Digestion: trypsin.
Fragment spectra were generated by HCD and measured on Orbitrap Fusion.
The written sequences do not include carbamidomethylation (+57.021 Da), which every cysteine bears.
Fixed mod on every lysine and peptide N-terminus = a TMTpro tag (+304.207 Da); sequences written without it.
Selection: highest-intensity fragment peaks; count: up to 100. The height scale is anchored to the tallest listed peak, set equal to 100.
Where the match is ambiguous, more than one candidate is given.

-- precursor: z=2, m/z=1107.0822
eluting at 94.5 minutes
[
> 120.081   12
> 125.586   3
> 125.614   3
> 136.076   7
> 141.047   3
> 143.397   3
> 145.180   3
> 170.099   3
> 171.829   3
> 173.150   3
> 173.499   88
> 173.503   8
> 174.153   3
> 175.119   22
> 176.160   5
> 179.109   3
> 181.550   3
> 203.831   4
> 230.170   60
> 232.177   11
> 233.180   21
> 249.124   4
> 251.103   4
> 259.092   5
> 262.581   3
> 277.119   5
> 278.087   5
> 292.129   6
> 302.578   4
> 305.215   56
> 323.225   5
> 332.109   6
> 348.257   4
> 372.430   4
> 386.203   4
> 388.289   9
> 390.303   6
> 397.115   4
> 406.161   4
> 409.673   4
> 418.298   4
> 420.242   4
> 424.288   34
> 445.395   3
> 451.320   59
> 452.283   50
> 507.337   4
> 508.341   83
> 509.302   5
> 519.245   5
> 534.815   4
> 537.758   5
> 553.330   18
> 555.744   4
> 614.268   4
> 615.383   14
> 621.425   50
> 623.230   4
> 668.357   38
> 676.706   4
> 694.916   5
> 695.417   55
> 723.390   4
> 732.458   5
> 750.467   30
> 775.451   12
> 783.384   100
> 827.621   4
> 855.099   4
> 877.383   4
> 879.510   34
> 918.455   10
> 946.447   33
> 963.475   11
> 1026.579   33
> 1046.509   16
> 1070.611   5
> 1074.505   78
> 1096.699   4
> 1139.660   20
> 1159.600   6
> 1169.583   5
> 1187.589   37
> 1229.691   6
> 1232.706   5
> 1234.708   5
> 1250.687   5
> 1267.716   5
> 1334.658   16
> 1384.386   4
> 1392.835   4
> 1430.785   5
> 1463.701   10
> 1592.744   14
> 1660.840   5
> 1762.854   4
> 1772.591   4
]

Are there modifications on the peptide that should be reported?
None to report.

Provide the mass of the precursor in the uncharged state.
The expression (m/z − 1.00728) × 2 evaluates to 2212.150 Da.

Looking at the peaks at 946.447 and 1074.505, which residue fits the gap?
The spacing of 128.058 matches glutamine (Q), whose residue mass is 128.059.

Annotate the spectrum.
451.320	y1
508.341	y2
621.425	y3
750.467	y4
879.510	y5
1026.579	y6
1139.660	y7
1267.716	y8
1430.785	y9
1660.840	y11
452.283	b1
553.330	b2
668.357	b3
783.384	b4
946.447	b5
1074.505	b6
1187.589	b7
1334.658	b8
1463.701	b9
1592.744	b10
1762.854	b12
732.458	y4-H2O
1250.687	y8-NH3
1169.583	b7-H2O
424.288	a1
918.455	a5
1046.509	a6
1159.600	a7
249.124	FE-CO internal
259.092	EE internal
277.119	FE internal
292.129	YQ internal
332.109	TDD internal
406.161	FEE internal
519.245	LFEE internal
120.081	F immonium
136.076	Y immonium
305.215	intact tag

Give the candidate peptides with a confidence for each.
FTDDYQLFEELGK
Chance of being right: 99%

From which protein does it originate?
Calcium/calmodulin-dependent protein kinase type II subunit gamma (Camk2g, P11730), residues 10 to 22.